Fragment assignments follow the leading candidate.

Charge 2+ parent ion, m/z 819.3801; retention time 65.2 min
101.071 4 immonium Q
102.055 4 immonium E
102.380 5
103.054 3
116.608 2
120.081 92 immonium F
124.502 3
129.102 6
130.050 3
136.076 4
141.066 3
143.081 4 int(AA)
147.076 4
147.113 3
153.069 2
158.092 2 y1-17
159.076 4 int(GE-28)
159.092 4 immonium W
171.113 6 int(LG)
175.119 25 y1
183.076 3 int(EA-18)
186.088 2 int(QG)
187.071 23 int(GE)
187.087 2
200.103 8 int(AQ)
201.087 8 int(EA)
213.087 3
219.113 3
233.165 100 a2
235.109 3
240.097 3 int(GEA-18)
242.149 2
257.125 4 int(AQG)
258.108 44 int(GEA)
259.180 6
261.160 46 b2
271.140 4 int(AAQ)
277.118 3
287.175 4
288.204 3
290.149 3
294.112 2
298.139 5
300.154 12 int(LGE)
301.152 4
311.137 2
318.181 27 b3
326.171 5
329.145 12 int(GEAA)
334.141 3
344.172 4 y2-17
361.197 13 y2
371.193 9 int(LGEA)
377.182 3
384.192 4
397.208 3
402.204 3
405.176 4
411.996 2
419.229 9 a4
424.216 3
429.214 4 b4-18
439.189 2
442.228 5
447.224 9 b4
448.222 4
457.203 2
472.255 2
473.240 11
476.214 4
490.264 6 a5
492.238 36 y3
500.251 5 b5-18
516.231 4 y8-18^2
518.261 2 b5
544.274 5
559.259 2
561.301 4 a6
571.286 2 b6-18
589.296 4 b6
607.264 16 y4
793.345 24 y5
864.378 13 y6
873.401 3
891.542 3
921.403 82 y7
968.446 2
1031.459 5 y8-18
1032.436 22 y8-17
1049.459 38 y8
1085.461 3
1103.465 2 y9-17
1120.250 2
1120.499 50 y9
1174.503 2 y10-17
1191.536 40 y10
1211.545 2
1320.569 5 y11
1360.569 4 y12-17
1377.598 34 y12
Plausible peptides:
1. FLGEAAQGAWDMWR, probability 0.99
Modifications: none; Precursor mass error: +0.0 ppm; Backbone bonds with an ion: 12 of 13; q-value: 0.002; Cleavage: one end was not made by the enzyme; Residues the ladder does not order: F1-L2

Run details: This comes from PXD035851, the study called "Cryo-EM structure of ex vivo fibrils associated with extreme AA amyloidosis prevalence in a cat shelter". Source organism: Felis catus. Conditions of this sample: strain: domestic short hair; material: kidney; health: AA amyloidosis with renal failure; setting: animal shelter. Proteolytic enzyme: trypsin. MS2 spectra: HCD, acquired on Q Exactive.